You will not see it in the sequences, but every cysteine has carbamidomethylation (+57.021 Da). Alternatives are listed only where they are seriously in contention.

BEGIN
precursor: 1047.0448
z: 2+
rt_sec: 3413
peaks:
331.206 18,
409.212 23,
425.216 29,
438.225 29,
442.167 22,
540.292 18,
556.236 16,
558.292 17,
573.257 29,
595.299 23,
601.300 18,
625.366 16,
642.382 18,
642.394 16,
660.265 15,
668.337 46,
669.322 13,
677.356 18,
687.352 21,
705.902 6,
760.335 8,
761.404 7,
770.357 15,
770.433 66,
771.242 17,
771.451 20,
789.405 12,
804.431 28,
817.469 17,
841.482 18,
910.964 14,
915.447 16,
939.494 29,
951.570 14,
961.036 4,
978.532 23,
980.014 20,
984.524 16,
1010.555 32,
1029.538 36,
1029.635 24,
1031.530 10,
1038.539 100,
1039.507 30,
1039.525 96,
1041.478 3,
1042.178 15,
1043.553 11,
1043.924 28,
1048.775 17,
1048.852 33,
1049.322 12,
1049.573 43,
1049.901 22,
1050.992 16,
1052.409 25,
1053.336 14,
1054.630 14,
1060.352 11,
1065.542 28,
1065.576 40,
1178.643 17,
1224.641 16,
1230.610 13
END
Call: QAMEILTQLSHAQPTLGVR
P(correct): 90%
Molecular formula: C90H153N27O28S
Monoisotopic mass: 2092.1099 Da
Mass error: -16.6 ppm
Explained intensity: 33%
Cleavages seen: 9 of 18
Peaks accounted for:
331.206	y3
642.394	y6
770.433	y7
841.482	y8
978.532	y9
1065.576	y10
1178.643	y11
817.469	y15^2
573.257	b5
915.447	b8
625.366	y6-NH3
442.167	b4-H2O
556.236	b5-NH3
668.337	b6-H2O
669.322	b6-NH3
770.357	b7-NH3
1038.539	parent-NH3^2

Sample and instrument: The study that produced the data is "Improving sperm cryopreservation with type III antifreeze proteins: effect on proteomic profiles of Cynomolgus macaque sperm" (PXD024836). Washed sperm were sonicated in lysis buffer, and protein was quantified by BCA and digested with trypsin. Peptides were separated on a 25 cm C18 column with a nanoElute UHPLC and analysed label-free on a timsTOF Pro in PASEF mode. The sample: organism: Macaca fascicularis; material: sperm. Enzyme: trypsin. Acquired on timsTOF Pro.